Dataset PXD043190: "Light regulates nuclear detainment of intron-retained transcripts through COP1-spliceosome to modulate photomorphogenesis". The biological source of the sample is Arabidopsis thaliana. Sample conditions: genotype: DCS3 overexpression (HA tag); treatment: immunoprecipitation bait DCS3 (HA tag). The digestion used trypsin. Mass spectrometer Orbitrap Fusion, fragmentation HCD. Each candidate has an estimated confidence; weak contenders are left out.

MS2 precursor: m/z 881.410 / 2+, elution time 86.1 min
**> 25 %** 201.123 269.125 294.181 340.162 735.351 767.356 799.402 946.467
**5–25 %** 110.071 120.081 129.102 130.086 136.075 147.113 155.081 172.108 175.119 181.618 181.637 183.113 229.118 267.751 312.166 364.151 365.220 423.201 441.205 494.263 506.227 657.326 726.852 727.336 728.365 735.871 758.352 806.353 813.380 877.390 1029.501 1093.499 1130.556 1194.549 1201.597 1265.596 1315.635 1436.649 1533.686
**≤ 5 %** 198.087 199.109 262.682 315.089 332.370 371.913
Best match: EVPGNATM(ox)FAAYEAFK
Reliability: 99%
PTMs: oxidation on M8
Chemical formula: C80H116N18O25S
Calculated monoisotopic mass: 1760.8080 Da
Intensity explained: 77%
Bond coverage: 13 of 15
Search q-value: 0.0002
Neutral mass: 1760.805 Da
Peak labels: immonium F 120.081, y1-H2O 129.102, y1-NH3 130.086, immonium Y 136.075, y1 147.113, int. PG 155.081, a2 201.123, b2 229.118, int. PGN 269.125, y2 294.181, int. PGNA 340.162, int. AYE 364.151, y3 365.220, y4 494.263, y5 657.326, y6 728.365, y14-H2O++ 758.352, y14++ 767.356, y7 799.402, y8 946.467, y9-CH4SO 1029.501, y9 1093.499, y10-CH4SO 1130.556, y10 1194.549, y11-CH4SO 1201.597, y11 1265.596, y12-CH4SO 1315.635, y13 1436.649, y14 1533.686